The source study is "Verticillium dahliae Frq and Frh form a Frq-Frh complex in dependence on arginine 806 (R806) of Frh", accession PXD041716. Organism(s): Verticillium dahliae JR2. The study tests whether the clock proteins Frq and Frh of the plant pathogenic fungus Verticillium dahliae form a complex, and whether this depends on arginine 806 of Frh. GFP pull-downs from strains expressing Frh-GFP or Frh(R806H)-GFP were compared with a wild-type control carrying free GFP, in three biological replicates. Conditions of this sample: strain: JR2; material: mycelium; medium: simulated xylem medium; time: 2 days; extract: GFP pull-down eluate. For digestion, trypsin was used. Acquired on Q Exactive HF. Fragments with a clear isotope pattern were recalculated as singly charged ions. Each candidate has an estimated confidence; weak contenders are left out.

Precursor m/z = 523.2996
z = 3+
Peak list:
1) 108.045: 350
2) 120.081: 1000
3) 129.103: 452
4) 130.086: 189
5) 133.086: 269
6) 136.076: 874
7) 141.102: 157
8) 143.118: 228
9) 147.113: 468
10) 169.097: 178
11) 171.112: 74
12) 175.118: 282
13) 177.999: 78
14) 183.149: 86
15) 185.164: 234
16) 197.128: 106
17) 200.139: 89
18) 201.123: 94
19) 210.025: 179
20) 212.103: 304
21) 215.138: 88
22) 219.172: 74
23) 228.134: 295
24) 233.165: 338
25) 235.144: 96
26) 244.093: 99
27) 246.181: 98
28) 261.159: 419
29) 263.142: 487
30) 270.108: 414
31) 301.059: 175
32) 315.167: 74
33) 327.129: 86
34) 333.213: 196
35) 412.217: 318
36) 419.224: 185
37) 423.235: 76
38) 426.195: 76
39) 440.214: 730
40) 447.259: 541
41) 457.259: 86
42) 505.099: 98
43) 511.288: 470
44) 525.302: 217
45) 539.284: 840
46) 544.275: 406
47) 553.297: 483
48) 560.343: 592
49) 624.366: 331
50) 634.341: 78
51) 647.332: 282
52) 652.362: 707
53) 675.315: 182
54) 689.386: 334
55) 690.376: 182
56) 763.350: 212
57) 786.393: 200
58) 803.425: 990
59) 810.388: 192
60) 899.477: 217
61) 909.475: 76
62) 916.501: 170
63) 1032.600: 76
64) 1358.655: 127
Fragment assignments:
803.425: y7
539.284: b6
440.214: internal-PGDGL
652.362: b7
560.343: y5
447.259: y4
553.297: internal-PGDGLI
511.288: a6
147.113: y1
129.103: y1-H2O
270.108: internal-PGD
689.386: y6
624.366: a7
899.477: y8-NH3
786.393: y7-NH3
333.213: y3
130.086: y1-NH3
916.501: y8
197.128: b2
246.181: y2
327.129: internal-PGDG
426.195: b5
315.167: internal-LNS
Call: VPGDGLILNELNSVK (0.90)
Modified residues: none; Molecular formula: C69H118N18O23; Theoretical neutral mass: 1566.8617 Da; Precursor mass error: +9.7 ppm; Cleavages seen: 11 of 14; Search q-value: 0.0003; Taxon: Verticillium dahliae; Observed mass: 1566.877 Da; Termini: one end was not made by the enzyme